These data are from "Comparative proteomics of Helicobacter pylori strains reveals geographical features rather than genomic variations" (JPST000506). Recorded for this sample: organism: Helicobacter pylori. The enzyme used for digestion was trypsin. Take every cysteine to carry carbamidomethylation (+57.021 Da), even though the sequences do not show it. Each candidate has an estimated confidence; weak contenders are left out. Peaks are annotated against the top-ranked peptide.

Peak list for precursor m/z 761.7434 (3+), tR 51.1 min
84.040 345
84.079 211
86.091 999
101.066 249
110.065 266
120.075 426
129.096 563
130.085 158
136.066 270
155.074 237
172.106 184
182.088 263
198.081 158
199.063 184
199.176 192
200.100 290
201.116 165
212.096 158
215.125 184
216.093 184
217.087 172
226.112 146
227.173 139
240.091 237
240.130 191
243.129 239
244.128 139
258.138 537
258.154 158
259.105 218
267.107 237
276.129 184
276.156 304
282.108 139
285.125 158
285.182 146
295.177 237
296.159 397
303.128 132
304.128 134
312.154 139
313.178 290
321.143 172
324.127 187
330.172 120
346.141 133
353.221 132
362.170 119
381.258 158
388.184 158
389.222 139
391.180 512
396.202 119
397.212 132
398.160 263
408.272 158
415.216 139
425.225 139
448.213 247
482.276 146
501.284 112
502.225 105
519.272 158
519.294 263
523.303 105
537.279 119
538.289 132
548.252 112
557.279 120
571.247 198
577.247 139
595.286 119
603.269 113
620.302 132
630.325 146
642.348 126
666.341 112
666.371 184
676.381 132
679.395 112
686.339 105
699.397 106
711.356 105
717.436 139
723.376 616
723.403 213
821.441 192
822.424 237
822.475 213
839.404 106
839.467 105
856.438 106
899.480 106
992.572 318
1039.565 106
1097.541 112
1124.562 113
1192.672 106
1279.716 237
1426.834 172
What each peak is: y2 = 276.16; y3 = 391.18; y4 = 519.27; y5 = 666.34; y6 = 723.38; y7 = 822.42; y9 = 992.57; y11 = 1192.67; y12 = 1279.72; y15^2 = 821.44; b2 = 200.10; b3 = 313.18; b6 = 642.35; y1-NH3 = 130.09; y2-H2O = 258.14; y4-H2O = 501.28; y16-NH3^2 = 856.44; b2-H2O = 182.09; b3-H2O = 295.18; b3-NH3 = 296.16; b4-H2O = 408.27; b5-NH3 = 538.29; b7-H2O = 711.36; b8-H2O = 839.40; a2 = 172.11; a3 = 285.18; SSQ internal = 303.13; LES-H2O internal = 312.15; LES internal = 330.17; GFKD internal = 448.21; imm(K-NH3) = 84.08
Peptide candidates:
1) QALLESSQFSSLGLVGFKDEK (confidence 99%)
Elemental formula: C102H163N25O34; Error: +12.7 ppm; Explained intensity: 35%; Backbone bonds with an ion: 12 of 20; Source protein: Ribonuclease J (rnj, P56185); Protein positions: 612-632; Neutral mass: 2282.208 Da; Stretches of unproven order: Q1-A2, L4-S6, S7-F9, S11-L12, G13-L14, E20-K21